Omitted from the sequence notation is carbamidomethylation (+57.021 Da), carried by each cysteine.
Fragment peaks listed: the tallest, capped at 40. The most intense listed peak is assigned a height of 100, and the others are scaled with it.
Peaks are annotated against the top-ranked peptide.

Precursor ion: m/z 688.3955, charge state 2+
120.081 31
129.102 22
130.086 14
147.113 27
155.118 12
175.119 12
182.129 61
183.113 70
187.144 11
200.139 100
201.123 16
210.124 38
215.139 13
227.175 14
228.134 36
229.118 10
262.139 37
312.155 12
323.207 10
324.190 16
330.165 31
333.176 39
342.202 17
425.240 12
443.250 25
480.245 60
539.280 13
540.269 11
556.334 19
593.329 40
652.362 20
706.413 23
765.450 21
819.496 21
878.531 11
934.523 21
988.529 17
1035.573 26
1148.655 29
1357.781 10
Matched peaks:
y1 +K 147.113
y2 +D 262.139
y3 +A 333.176
y4 +F 480.245
y5 +L 593.329
y6 +L 706.413
y7 +L 819.496
y8 +D 934.523
y9 +T 1035.573
y10 +L 1148.655
b2 +QV 228.134
y1-18 129.102
y1-17 130.086
b2-18 210.124
b3-18 323.207
b3-17 324.190
b4-17 425.240
b5-18 539.280
b5-17 540.269
b6-18 652.362
b7-18 765.450
b8-18 878.531
a2 200.139
internal LT-28 187.144
internal DL-28 201.123
internal LT 215.139
internal LL 227.175
internal DL 229.118
internal LTD-18 312.155
internal LTD 330.165
internal DLL 342.202
internal LTDL 443.250
imm F 120.081
Match: QVLTDLLLFADK [near certain, 99%]
Elemental formula: C64H106N14O19
Calculated monoisotopic mass: 1374.7759 Da
Intensity explained: 81%
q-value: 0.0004

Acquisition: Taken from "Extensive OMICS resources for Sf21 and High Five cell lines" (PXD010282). The study covers Spodoptera frugiperda and Trichoplusia ni. The sample: strain: Sf21; material: cells; extract: tryptic peptides, high pH reversed-phase prefractionated; method: MaxQuant Andromeda peak list, HCD FTMS. Digestion protease: trypsin. The peak lists were processed by MaxQuant, which moves fragments of known charge to their 1+ m/z.